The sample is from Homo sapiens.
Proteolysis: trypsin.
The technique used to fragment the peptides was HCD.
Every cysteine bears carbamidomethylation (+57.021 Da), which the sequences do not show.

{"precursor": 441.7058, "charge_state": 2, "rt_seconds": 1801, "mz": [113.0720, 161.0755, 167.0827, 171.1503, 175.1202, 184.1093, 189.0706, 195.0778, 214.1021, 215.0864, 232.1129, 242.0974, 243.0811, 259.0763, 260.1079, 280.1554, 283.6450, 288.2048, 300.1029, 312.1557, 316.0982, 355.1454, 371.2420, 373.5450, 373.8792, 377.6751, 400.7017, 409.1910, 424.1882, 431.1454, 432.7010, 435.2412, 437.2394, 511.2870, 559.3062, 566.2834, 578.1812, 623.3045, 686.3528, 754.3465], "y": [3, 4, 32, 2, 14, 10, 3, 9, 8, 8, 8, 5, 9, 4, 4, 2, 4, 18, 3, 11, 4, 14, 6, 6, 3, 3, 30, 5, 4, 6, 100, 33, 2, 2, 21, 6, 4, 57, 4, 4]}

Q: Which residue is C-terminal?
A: Residue: arginine (R).

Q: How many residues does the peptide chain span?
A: Residue count: 7.

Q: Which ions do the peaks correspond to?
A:
mz,ion
175.1202,y(1)
288.2048,y(2)
435.2412,y(3)
566.2834,y(4)
283.6450,y(4)++
623.3045,y(5)
312.1557,y(5)++
754.3465,y(6)
377.6751,y(6)++
260.1079,b(2)
371.2420,y(3)-CH4SO
559.3062,y(5)-CH4SO
280.1554,y(5)-CH4SO++
242.0974,b(2)-H2O
243.0811,b(2)-NH3
300.1029,b(3)-NH3
431.1454,b(4)-NH3
578.1812,b(5)-NH3
232.1129,a(2)
432.7010,p-H2O++
161.0755,internal MG-CO
189.0706,internal MG

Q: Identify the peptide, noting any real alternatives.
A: QMGMM(+15.99)LR - 98%

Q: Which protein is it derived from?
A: Dual specificity calcium/calmodulin-dependent 3',5'-cyclic nucleotide phosphodiesterase 1C (PDE1C, Q14123), residues 113 to 119.